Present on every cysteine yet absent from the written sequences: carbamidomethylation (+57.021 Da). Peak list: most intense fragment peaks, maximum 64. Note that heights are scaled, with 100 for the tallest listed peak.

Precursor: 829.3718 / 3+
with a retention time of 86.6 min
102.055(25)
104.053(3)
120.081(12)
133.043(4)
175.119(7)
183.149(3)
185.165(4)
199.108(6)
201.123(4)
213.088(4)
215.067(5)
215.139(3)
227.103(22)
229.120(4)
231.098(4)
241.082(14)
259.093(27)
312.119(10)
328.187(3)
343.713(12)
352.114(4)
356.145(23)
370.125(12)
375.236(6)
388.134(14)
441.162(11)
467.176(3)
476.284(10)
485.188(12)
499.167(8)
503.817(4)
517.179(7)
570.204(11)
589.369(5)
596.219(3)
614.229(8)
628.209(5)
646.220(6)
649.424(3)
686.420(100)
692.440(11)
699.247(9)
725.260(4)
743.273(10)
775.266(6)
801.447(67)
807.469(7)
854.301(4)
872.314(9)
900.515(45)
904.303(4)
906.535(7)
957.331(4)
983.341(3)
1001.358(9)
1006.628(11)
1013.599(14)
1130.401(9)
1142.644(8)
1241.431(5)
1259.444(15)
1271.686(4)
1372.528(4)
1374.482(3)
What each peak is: 102.055 Imm-E, 175.119 y1, 199.108 PE-CO internal, 201.123 TV internal, 213.088 DP internal, 215.067 b2, 215.139 LT internal, 227.103 PE internal, 231.098 EE-CO internal, 241.082 EE-H2O internal, 259.093 EE internal, 312.119 b3, 328.187 LVD internal, 343.713 y6++, 356.145 PEE internal, 370.125 EEE-H2O internal, 375.236 y3, 388.134 EEE internal, 441.162 b4, 476.284 y4, 485.188 PEEE internal, 517.179 EEEE internal, 570.204 b5, 589.369 y5, 614.229 PEEEE internal, 686.420 y6, 699.247 b6, 743.273 PEEEEE internal, 801.447 y7, 900.515 y8, 957.331 b8, 1013.599 y9, 1142.644 y10, 1271.686 y11
Proposed sequence: (+42.01)-GDPEEEEEEEEELVDPLTTVR
Probability correct: 99%
Modifications: acetylation on the N-terminus
Theoretical neutral mass: 2485.0868 Da
Precursor error: +2.7 ppm
Matched intensity: 75%
Observed mass: 2485.094 Da
Order not fixed by the main ion series: G1-D2, T19-V20

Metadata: The specimen is from Homo sapiens. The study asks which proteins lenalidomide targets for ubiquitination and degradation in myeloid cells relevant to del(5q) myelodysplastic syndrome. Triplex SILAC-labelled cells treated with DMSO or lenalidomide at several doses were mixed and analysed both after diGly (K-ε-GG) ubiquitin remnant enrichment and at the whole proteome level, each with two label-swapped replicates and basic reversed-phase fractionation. Recorded for this sample: extract: whole proteome; method: triplex SILAC (light/medium/heavy), basic reversed-phase fractionation, Q Exactive; silac mix: light DMSO, medium lenalidomide 1 uM, heavy lenalidomide 10 uM; fraction: 05. Tandem mass spectra were obtained by HCD.